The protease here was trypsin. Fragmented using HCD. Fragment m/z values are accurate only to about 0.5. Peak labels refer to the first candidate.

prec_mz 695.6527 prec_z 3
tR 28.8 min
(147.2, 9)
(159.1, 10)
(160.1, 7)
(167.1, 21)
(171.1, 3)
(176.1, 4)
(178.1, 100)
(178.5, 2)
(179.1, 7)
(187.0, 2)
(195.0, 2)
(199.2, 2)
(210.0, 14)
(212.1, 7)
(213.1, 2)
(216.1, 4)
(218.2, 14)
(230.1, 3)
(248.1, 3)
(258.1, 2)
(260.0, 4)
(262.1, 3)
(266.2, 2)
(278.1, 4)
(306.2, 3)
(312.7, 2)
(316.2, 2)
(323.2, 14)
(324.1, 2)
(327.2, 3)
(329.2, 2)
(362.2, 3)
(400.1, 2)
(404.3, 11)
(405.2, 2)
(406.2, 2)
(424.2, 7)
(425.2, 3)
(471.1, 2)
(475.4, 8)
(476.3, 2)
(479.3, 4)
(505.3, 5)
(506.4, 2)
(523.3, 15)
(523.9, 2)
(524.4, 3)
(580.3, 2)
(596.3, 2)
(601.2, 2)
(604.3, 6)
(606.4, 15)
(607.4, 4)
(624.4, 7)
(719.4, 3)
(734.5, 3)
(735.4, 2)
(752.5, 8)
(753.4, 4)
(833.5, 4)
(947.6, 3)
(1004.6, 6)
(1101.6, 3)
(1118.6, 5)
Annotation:
147.2,y_1 +K
218.2,y_2 +A
404.3,y_3 +W
475.4,y_4 +A
604.3,y_5 +E
719.4,y_6 +D
947.6,y_8 +NN
1004.6,y_9 +G
1118.6,y_10 +N
323.2,b_2 +(cam)-HQ
424.2,b_3 +T
523.3,b_4 +V
624.4,b_5 +T
312.7,b_5++
752.5,b_6 +Q
306.2,b_2-NH3
406.2,b_3-H2O
505.3,b_4-H2O
606.4,b_5-H2O
734.5,b_6-H2O
167.1,a_1
159.1,imm. W
405.2,y_3 13C
476.3,y_4 13C
753.4,b_6 13C
Call: (cam)-HQTVTQNTNGNNDEAWAK, leaning, 75% or H(cam)QTVTQNTNGNNDEAWAK, doubtful, 10%